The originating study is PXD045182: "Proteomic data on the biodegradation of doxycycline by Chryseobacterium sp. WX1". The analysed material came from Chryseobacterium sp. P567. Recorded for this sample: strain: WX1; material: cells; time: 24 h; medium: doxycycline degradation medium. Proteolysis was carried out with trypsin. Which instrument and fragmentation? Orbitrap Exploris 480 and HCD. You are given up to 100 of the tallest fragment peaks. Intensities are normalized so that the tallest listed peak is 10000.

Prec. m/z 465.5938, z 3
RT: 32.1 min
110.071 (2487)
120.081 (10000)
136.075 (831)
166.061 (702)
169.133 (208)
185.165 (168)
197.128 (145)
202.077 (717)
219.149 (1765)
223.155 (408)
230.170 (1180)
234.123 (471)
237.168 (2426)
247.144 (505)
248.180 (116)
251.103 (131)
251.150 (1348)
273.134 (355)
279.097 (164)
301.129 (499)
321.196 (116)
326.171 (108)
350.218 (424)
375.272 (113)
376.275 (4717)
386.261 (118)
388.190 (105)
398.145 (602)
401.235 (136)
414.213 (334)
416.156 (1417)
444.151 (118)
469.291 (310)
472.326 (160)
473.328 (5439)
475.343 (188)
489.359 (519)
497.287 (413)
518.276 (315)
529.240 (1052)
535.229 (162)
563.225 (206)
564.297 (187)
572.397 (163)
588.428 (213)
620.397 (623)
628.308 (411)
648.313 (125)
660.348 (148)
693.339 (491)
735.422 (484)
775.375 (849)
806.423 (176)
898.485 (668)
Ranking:
#1 FVIHYDFPK[TMT6plex], very strong
Modifications: a TMT 6/10/11-plex tag on K9 | Elemental formula: C67[13C]4H100N13[15N]O15 | Explained intensity: 86% | Cleavages seen: 7 of 8 | Observed mass: 1393.760 Da
Peak labels:
- immonium F, 120.081
- y2, 473.328
- y1, 376.275
- immonium H, 110.071
- y2^2+, 237.168
- a2, 219.149
- internal-HYD, 416.156
- internal-IH, 251.150
- tag ion, 230.170
- internal-IHYD, 529.240
- b6, 775.375
- immonium Y, 136.075
- y5, 898.485
- y3, 620.397
- b2, 247.144
- internal-HY, 301.129
- y4, 735.422
- internal-VIH, 350.218
- b4, 497.287
- internal-IH-CO, 223.155
- internal-HY-CO, 273.134
- internal-IHY, 414.213
- y6^2+, 518.276
- a4, 469.291
- internal-HYDF, 563.225
- internal-YD, 279.097
- b5, 660.348
- internal-YD-CO, 251.103
- b6^2+, 388.190